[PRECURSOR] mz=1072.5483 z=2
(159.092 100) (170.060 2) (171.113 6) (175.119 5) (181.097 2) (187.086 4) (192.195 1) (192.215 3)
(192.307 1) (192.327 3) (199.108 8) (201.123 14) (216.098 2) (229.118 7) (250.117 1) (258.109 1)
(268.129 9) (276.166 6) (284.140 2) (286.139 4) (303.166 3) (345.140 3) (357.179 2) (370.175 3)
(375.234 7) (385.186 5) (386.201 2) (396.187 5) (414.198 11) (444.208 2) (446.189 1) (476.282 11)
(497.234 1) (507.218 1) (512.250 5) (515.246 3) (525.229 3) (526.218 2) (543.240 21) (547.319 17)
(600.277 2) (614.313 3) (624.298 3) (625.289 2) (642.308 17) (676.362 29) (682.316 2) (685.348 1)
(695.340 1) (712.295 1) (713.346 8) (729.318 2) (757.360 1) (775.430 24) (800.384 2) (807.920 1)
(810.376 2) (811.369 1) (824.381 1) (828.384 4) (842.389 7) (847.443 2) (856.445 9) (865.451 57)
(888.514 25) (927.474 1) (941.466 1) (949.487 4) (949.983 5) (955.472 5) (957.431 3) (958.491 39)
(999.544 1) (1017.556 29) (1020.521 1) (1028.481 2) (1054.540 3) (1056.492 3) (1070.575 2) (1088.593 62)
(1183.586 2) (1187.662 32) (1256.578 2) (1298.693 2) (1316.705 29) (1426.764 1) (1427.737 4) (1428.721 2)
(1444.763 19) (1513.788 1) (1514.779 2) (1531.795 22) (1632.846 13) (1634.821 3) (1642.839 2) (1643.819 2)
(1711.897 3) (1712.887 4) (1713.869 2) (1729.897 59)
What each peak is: 159.092: imm(W) | 171.113: int VA | 175.119: y1 | 181.097: int PT-18 | 199.108: int PT | 201.123: a2 | 216.098: int SQ | 229.118: b2 | 258.109: int QE | 268.129: int PTS-18 | 276.166: y2 | 284.140: int WP | 286.139: int PTS | 345.140: int SQE | 357.179: int QEV | 375.234: y3 | 385.186: int WPT | 414.198: int PTSQ | 444.208: int SQEV | 446.189: int TSQE | 476.282: y4 | 512.250: b4 | 543.240: int PTSQE | 547.319: y5 | 642.308: int PTSQEV | 676.362: y6 | 682.316: b6-18 | 775.430: y7 | 807.920: y15-18(2+) | 810.376: b7-18 | 811.369: b7-17 | 828.384: b7 | 856.445: y16-18(2+) | 865.451: y16(2+) | 888.514: y8 | 949.487: y17-18(2+) | 949.983: y17-17(2+) | 957.431: b8 | 958.491: y17(2+) | 999.544: y9-18 | 1017.556: y9 | 1056.492: b9 | 1070.575: y10-18 | 1088.593: y10 | 1187.662: y11 | 1256.578: b11 | 1298.693: y12-18 | 1316.705: y12 | 1426.764: y13-18 | 1427.737: y13-17 | 1444.763: y13 | 1513.788: y14-18 | 1514.779: y14-17 | 1531.795: y14 | 1632.846: y15 | 1711.897: y16-18 | 1712.887: y16-18 iso1 | 1729.897: y16
Plausible peptides: {"DIWPTSQEVAELVEATVTR": "99%"}
Modifications: none
Molecular formula: C94H150N24O33
Precursor mass error: +1.1 ppm
Matched intensity: 88%
Backbone bonds with an ion: 17 of 18
Protein match: Aconitate hydratase (Pden_4301, A1BA21)
Organism: Paracoccus denitrificans
Precursor neutral mass: 2143.082 Da

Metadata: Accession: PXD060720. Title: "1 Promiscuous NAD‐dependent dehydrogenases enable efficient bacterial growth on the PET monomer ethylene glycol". organism=Paracoccus denitrificans SD1. Conditions of this sample: material: cells. Digestion was done with trypsin. Instrument used: Orbitrap Exploris 480. Fragmentation used: HCD.